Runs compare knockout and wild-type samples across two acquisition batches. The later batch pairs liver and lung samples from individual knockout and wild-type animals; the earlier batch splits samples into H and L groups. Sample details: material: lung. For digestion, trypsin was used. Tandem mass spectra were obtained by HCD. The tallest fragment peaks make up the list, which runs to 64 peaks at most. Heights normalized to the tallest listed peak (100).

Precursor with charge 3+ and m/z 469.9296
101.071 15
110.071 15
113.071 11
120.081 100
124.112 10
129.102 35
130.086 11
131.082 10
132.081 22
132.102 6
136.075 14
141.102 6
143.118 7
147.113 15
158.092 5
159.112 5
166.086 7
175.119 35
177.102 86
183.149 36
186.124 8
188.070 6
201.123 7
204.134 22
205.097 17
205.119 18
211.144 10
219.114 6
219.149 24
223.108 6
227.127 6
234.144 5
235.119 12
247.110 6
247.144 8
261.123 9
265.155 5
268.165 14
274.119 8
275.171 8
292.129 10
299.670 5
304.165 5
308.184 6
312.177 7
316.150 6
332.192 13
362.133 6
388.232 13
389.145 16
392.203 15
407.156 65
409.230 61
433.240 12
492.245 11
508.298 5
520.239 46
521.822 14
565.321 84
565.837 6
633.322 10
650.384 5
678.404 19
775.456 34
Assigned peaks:
175.119  y1 +R
312.177  y2 +H
409.230  y3 +P
205.119  y3++
508.298  y4 +V
565.321  y5 +G
678.404  y6 +I
775.456  y7 +P
388.232  y7++
205.097  b1 +[+57.0215]-F
292.129  b2 +S
407.156  b3 +D
520.239  b4 +L
633.322  b5 +I
158.092  y1-NH3
392.203  y3-NH3
274.119  b2-H2O
389.145  b3-H2O
177.102  a1
492.245  a4
183.149  internal-IP-CO
211.144  internal-IP
235.119  internal-PH
268.165  internal-PIG
316.150  internal-SDL
110.071  immonium H
120.081  immonium F
First choice: [+57.0215]-FSDLIPIGVPHR [90%]
Modified residues: carbamidomethylation on the N-terminus
Precursor mass error: -0.0 ppm
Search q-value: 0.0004
Observed mass: 1406.767 Da